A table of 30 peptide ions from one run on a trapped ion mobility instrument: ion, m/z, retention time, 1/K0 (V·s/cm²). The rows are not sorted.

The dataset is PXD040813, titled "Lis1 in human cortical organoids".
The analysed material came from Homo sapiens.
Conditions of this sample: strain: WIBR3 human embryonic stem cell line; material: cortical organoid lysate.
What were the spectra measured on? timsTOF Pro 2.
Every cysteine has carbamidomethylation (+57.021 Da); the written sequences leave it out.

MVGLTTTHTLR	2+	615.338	27.0	0.941
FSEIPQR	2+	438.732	19.0	0.748
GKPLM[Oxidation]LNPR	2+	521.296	12.0	0.852
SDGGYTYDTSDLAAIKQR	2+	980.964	41.0	1.123
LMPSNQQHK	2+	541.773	3.8	0.860
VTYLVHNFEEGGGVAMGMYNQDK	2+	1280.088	58.0	1.262
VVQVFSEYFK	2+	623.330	58.1	0.925
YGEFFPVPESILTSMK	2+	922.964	87.0	1.072
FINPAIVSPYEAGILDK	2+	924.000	71.0	1.099
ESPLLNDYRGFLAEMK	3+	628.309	68.9	0.797
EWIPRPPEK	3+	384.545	30.2	0.721
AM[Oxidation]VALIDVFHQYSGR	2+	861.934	61.4	1.068
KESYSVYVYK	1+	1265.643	24.6	1.531
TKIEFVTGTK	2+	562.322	22.2	0.860
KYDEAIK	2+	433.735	4.5	0.778
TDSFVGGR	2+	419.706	11.9	0.724
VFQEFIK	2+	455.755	40.7	0.779
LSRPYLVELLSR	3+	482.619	60.6	0.724
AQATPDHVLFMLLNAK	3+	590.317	75.2	0.819
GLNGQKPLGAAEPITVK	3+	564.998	35.2	0.863
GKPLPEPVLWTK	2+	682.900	44.8	0.971
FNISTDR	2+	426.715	20.2	0.751
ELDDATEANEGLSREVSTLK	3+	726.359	48.1	0.948
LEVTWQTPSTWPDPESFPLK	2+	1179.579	82.1	1.199
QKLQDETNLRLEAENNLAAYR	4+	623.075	47.8	0.856
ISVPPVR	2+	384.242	27.1	0.691
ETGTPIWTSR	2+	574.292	30.6	0.841
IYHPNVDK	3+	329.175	10.1	0.677
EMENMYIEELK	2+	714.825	52.2	0.982
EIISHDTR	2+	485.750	5.9	0.805